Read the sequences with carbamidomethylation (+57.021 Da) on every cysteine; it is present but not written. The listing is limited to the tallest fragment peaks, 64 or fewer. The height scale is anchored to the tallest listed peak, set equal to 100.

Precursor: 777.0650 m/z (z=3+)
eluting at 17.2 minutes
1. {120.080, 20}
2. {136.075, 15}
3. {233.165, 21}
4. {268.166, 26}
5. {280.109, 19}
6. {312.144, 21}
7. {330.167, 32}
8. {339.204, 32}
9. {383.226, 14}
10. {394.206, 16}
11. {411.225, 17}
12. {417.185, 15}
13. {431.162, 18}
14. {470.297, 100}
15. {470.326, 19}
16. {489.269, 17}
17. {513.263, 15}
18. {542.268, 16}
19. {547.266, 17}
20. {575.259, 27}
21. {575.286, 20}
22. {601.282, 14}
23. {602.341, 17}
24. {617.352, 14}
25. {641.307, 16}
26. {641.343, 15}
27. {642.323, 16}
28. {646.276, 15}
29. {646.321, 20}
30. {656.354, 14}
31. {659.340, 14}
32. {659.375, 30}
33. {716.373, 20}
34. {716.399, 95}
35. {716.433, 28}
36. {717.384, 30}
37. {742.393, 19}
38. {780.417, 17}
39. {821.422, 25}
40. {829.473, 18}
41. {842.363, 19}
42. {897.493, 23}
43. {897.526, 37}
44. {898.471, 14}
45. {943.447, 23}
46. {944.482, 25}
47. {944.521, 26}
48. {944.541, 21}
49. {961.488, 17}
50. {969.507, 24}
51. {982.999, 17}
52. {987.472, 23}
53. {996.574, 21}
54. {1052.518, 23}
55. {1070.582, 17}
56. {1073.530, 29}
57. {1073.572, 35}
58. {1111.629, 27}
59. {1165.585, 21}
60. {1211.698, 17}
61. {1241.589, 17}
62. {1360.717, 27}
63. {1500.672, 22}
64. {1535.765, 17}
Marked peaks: {"489.269": "y4", "602.341": "y5 +L", "659.375": "y6 +G", "716.399": "y7 +G", "829.473": "y8 +I", "944.521": "y9 +D", "1073.530": "y10 +E", "330.167": "b3 +ETV", "969.507": "b9", "1500.672": "b13", "411.225": "b4-H2O", "641.307": "b6-H2O", "1052.518": "b10-H2O"}
Leading candidate: ETVVETPNVTWEDIGGLENVK, 0.90
PTMs: none
Formula: C102H161N25O37
Error: +10.6 ppm
Backbone bonds with an ion: 9 of 20
Stretches of unproven order: E1-V3, V4-V9, T10-W11, E18-K21

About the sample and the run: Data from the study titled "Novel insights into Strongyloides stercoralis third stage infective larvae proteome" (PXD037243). Sample organism: Strongyloides stercoralis. The study characterises the proteome of Strongyloides stercoralis infective third-stage larvae (iL3) cultured from the stool of an infected person. Identified proteins were annotated by GO and InterPro terms and screened for low homology and predicted B-cell epitopes to propose serodiagnostic candidates. There is no comparison between conditions. The sample: material: infective third-stage larvae (iL3); time: 3 days agar plate culture; extract: RapiGest SF in TEAB lysate, tryptic digest. The protease here was trypsin. MS instrument: TripleTOF 5600.